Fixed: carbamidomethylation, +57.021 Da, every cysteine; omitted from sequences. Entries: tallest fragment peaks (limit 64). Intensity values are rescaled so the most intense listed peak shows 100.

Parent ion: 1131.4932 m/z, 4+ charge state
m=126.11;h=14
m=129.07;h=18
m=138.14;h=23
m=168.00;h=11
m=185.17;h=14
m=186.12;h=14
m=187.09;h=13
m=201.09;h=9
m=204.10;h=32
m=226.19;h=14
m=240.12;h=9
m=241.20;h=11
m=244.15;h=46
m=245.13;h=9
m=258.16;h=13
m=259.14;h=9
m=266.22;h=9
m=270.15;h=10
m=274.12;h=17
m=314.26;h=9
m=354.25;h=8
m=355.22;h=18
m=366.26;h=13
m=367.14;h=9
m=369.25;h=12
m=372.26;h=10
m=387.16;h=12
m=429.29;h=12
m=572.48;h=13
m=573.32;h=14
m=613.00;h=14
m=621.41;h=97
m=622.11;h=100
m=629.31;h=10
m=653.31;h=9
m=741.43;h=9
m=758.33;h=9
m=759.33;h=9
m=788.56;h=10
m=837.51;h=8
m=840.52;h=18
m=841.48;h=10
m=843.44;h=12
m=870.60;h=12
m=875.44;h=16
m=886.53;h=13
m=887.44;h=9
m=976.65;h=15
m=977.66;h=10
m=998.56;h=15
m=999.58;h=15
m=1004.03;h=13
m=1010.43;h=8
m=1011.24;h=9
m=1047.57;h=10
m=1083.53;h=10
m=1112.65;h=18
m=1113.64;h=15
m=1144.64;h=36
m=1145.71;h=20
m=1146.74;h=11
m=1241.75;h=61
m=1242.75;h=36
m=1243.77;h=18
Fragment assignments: nothing assigned
Possible identities: no reliable match
Precursor neutral mass: 4521.944 Da

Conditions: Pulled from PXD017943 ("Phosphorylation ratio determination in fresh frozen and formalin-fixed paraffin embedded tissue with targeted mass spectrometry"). The sample was sourced from Homo sapiens. The sample: material: fresh frozen brain tissue; clinical group: normal brain. Run on Orbitrap Fusion Lumos. The fragment scans are low resolution (about ±0.5 m/z).